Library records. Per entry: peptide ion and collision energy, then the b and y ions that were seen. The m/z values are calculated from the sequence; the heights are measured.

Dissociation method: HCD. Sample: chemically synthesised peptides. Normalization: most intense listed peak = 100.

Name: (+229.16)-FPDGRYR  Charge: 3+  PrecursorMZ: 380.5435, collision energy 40
175.1190 44 y1
247.6453 2 y3++
276.1561 100 y4++
333.6695 2 y5++
338.1823 49 y2
377.2386 57 b1
382.1959 11 y6++
474.2914 2 b2
551.3049 3 y4
589.3184 11 b3
646.3398 1 b4

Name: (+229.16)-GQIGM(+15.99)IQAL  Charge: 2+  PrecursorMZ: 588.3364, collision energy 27
132.1019 9 y1
203.1390 22 y2
331.1976 12 y3
415.2502 7 b2
444.2816 3 y4
528.3343 17 b3
585.3558 25 b4
732.3912 100 b5
845.4752 45 b6
973.5338 21 b7
1044.5709 4 b8

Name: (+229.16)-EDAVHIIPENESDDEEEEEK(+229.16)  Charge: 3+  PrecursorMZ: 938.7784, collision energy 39
359.2128 2 b1
376.2757 16 y1
391.2057 74 b5++
447.7478 8 b6++
474.2397 15 b2
504.2898 1 b7++
505.3183 11 y2
545.2769 29 b3
617.3375 3 b9++
634.3609 10 y3
644.3453 100 b4
763.4035 9 y4
781.4042 44 b5
782.3962 9 b12++
892.4461 7 y5
894.4882 14 b6
1007.5723 6 b7
1021.4887 6 y6
1136.5156 5 y7
1251.5426 3 y8
1338.5746 5 y9
1467.6172 1 y10
1581.6602 1 y11
1807.7555 1 y13

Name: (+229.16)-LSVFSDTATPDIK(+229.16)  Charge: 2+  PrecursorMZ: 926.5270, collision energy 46
343.2543 67 b1
376.2757 52 y1
430.2863 100 b2
489.3598 50 y2
529.3547 31 b3
604.3867 2 y3
676.4232 12 b4
701.4395 19 y4
763.4551 5 b5
802.4872 2 y5
878.4821 16 b6
979.5298 4 b7

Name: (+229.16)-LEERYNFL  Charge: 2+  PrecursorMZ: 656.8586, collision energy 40
132.1019 9 y1
279.1703 31 y2
343.2543 65 b1
379.2239 47 b4++
472.2969 85 b2
517.7770 31 b6++
591.3113 14 b7++
601.3395 100 b3
841.4203 45 y6
920.5039 3 b5
970.4629 27 y7

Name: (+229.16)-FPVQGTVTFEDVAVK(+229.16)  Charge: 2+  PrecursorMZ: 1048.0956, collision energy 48
376.2757 61 y1
377.2386 100 b1
474.2914 22 b2
475.3441 23 y2
546.3813 20 y3
573.3598 18 b3
645.4497 12 y4
701.4184 9 b4
758.4398 8 b5
760.4766 3 y5
859.4875 6 b6
889.5192 1 y6
958.5559 2 b7
1059.6036 1 b8
1137.6353 1 y8
1450.7416 1 b11

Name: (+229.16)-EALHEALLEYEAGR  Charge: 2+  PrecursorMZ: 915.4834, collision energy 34
175.1190 23 y1
232.1404 7 y2
303.1775 50 y3
359.2128 71 b1
430.2499 100 b2
432.2201 8 y4
497.2820 37 b7++
543.3340 91 b3
553.8240 14 b8++
595.2834 50 y5
618.3453 33 b9++
644.3200 9 y11++
680.3929 45 b4
699.8770 7 b10++
724.3260 18 y6
736.3806 3 y13++
764.3983 12 b11++
799.9168 4 b12++
809.4355 43 b5
828.4276 3 b13++
837.4101 24 y7
880.4726 34 b6
950.4942 22 y8
993.5566 26 b7
1021.5313 55 y9
1106.6407 15 b8
1150.5739 43 y10
1235.6833 18 b9
1287.6328 59 y11
1398.7467 2 b10
1400.7168 21 y12
1471.7540 26 y13
1527.7892 5 b11
1655.8478 5 b13